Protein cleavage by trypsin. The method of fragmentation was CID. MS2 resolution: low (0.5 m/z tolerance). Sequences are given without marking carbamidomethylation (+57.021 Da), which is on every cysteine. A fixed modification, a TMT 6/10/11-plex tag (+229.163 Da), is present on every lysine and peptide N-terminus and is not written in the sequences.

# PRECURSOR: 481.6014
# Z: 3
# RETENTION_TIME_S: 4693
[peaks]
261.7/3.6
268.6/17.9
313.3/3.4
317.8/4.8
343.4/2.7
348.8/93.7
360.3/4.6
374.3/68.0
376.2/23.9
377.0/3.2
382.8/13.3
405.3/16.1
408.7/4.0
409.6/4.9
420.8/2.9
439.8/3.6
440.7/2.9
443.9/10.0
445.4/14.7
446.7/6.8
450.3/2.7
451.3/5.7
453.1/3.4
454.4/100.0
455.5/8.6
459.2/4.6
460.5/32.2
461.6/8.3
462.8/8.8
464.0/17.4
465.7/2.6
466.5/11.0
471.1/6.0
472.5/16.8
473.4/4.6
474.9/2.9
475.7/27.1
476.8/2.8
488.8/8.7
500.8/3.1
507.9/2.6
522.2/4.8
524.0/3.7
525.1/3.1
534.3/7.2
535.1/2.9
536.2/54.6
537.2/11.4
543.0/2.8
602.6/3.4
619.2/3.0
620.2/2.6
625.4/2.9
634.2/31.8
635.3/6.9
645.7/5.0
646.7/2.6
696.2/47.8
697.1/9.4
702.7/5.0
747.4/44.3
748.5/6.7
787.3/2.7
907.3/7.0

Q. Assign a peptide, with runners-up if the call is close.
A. YQLLCCK
Reliability: 99%
Alternatives: -

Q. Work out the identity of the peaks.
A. y1 +K (376.2), y2 +C (536.2), y2(2+) (268.6), y3 +C (696.2), y3(2+) (348.8), y4(2+) +L (405.3), b3 +YQL (634.2), b4 +L (747.4), b4(2+) (374.3), b5(2+) +C (454.4), b5-H2O(2+) (445.4), p-H2O(3+) (475.7), y2 13C (537.2), b3 13C (635.3), y3 13C (697.1), b4 13C (748.5)

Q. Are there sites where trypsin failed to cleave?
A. Missed cleavages: none.

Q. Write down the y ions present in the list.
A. y1, y2, y3 and y4.

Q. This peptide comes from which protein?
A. Tubulin-specific chaperone E (Tbce, Q8CIV8), residues 415 to 421.